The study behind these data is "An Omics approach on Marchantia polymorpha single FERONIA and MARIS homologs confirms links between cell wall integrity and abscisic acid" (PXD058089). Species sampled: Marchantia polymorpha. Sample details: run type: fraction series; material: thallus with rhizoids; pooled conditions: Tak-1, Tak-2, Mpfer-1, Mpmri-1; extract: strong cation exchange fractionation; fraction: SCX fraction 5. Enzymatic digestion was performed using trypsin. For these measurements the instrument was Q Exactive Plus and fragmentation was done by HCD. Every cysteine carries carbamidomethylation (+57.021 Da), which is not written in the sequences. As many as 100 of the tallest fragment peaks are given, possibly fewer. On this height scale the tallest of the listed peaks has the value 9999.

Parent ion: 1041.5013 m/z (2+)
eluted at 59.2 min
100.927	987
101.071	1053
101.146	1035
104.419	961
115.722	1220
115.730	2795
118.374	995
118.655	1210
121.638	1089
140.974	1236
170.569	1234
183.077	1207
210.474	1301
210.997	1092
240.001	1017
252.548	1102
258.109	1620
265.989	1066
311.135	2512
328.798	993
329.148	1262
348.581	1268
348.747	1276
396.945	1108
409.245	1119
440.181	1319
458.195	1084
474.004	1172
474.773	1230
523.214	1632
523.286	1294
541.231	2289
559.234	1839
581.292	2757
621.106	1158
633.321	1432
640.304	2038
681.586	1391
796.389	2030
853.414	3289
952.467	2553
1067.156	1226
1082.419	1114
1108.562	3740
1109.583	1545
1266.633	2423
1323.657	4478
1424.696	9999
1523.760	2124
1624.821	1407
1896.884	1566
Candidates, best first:
* EAQETVTGGTGVVSDQTFQK [high]
Mods: none
Elemental formula: C87H140N24O35
Theoretical neutral mass: 2080.9913 Da
Mass error: -1.6 ppm
Share of listed intensity explained: 53%
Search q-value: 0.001
Neutral mass: 2080.988 Da
Marked peaks:
523.286 y4+
853.414 y7+
952.467 y8+
1108.562 y10+
1266.633 y12+
1323.657 y13+
1424.696 y14+
1523.760 y15+
1624.821 y16+
329.148 b3+
458.195 b4+
559.234 b5+
183.077 b2-H2O+
311.135 b3-H2O+
440.181 b4-H2O+
541.231 b5-H2O+
640.304 b6-H2O+
258.109 internal-QE
101.071 immonium Q